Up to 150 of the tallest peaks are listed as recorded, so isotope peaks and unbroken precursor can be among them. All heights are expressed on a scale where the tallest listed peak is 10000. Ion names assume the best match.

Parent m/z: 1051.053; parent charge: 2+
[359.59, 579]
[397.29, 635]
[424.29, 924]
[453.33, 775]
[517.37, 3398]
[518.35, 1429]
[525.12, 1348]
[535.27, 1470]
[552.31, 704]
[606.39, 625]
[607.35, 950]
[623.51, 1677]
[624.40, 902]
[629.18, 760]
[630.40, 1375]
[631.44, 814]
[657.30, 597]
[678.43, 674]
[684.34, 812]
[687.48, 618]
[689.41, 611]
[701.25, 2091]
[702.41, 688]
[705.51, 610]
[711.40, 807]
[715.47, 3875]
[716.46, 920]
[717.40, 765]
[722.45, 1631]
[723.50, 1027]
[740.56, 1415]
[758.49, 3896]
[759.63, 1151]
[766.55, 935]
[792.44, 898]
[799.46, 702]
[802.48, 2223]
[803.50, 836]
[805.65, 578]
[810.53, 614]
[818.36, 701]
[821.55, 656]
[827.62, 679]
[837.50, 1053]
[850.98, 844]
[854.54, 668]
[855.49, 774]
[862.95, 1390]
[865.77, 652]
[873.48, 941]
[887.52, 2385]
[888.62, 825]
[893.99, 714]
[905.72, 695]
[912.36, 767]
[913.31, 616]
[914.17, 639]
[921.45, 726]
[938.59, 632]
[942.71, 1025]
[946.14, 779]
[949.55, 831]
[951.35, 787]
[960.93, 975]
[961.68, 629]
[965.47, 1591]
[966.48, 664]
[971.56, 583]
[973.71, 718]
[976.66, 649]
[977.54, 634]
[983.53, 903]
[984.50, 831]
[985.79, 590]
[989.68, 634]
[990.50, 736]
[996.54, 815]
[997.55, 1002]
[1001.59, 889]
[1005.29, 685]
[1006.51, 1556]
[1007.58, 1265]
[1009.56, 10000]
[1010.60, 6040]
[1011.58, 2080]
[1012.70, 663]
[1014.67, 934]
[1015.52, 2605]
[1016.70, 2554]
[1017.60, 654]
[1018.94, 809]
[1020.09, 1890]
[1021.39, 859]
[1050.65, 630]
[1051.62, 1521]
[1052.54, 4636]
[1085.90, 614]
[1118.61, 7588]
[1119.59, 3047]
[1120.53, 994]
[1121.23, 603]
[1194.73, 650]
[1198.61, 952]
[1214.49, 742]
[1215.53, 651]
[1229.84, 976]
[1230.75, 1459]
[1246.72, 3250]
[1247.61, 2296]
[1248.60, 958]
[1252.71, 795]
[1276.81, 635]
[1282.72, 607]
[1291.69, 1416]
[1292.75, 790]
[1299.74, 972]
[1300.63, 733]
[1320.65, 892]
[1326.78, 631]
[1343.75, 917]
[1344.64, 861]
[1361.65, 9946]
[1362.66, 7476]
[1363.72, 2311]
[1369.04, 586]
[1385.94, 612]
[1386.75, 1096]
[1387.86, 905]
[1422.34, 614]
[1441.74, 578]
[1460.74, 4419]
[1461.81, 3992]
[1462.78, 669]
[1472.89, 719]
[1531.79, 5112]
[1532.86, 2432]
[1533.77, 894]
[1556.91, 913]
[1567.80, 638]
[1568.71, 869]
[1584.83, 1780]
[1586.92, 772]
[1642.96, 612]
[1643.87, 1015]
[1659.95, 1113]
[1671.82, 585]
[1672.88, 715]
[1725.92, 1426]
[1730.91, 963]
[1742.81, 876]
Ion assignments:
m/z 517.37: y5
m/z 630.40: y6 +I
m/z 758.49: y8 +GA
m/z 887.52: y9 +E
m/z 1118.61: y11 +AC[Carbamidomethyl]
m/z 1246.72: y12 +Q
m/z 1361.65: y13 +D
m/z 1460.74: y14 +V
m/z 1531.79: y15 +A
m/z 766.55: y15(2+)
m/z 1659.95: y16 +Q
m/z 1730.91: y17 +A
m/z 855.49: b9
m/z 983.53: b10 +Q
m/z 1214.49: b12 +AC[Carbamidomethyl]
m/z 1584.83: b16
m/z 1671.82: b17 +S
m/z 1742.81: b18 +A
m/z 424.29: b5-H2O
m/z 552.31: b6-H2O
m/z 722.45: b8-H2O
m/z 837.50: b9-H2O
m/z 965.47: b10-H2O
m/z 1567.80: b16-NH3
m/z 1725.92: b18-NH3
m/z 740.56: b8 or y8-H2O
m/z 1343.75: b13 or y13-H2O
m/z 518.35: y5 13C
m/z 759.63: y8 13C
m/z 888.62: y9 13C
m/z 1119.59: y11 13C
m/z 1215.53: b12 13C
m/z 1247.61: y12 13C
m/z 1362.66: y13 13C
m/z 1461.81: y14 13C
m/z 1532.86: y15 13C
m/z 1672.88: b17 13C
Candidate peptides:
#1 LGTVAQAVDQAC[Carbamidomethyl]EGAISAVLK, 90%
Modified residues: carbamidomethylation on C12 | Intensity explained: 41% | Backbone bonds with an ion: 13 of 20 | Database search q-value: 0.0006 | Organism: Pseudomonas putida | Neutral mass: 2100.091 Da

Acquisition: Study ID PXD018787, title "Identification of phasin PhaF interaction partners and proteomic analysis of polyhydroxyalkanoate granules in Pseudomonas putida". The sample was prepared from Pseudomonas putida KT2440. Sample conditions: strain: KT2440; material: PHA granules; medium: M63 nitrogen-limited minimal medium with 15 mM sodium octanoate; time: 24 hours; extract: sucrose gradient granule isolation. Proteins were subjected to digestion with trypsin. Setup: LTQ Orbitrap Velos, CID. Expect fragment mass errors of up to 0.5 m/z.